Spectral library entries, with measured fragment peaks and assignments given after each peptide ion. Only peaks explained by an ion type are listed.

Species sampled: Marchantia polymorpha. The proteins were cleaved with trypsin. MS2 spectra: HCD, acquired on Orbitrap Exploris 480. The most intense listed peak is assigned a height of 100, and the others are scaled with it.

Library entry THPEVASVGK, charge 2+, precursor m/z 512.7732
129.10	22	y1-H2O
130.09	6	y1-NH3
147.11	10	y1
186.12	3	y2-H2O
204.13	18	y2
211.12	19	a2
221.10	7	b2-H2O
227.10	18	PE internal
239.11	100	b2
303.20	8	y3
326.17	19	PEV internal
390.23	13	y4
393.72	9	y8(2+)
397.21	12	PEVA internal
453.25	3	y9-H2O(2+)
461.27	9	y5
462.25	4	y9(2+)
484.24	14	PEVAS internal
560.34	13	y6
689.38	4	y7
768.42	5	y8-H2O
786.43	84	y8
Certainty: confident, 99%

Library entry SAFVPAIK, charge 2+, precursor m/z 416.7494
120.08	69	immonium F
129.10	9	y1-H2O
130.09	6	y1-NH3
131.08	100	a2
141.10	5	PA-CO internal
147.11	13	y1
159.08	30	b2
169.10	34	PA internal
191.12	7	AF-CO internal
197.13	3	VP internal
214.65	4	y4(2+)
219.11	5	AF internal
219.15	21	FV-CO internal
242.19	2	y2-H2O
247.14	6	FV internal
260.20	20	y2
268.17	4	VPA internal
282.18	20	PAI internal
306.14	9	b3
331.23	6	y3
428.29	93	y4
527.35	17	y5
674.42	20	y6
Certainty: confident, 99%